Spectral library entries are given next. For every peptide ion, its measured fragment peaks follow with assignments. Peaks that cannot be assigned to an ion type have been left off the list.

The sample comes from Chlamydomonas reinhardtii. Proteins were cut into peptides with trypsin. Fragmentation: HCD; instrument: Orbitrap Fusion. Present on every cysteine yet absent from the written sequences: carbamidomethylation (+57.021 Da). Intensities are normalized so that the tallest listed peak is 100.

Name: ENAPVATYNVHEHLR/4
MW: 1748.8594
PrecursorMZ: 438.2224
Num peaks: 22
110.071 16 imm. H
136.076 65 imm. Y
173.092 14 int(AT)
175.119 38 y1
226.082 38 b2-H2O
278.113 29 int(YN)
288.203 21 y2
297.119 28 b3-H2O
315.130 35 b3
346.185 46 y5 2+
395.719 14 y6 2+
425.262 45 y3
452.741 60 y7 2+
534.272 83 y8 2+
554.304 59 y4
584.795 69 y9 2+
589.788 22 b11-H2O 2+
611.309 62 y10-H2O 2+
620.315 66 y10 2+
691.363 100 y5
790.432 30 y6
904.473 35 y7
Confidence in the match: near certain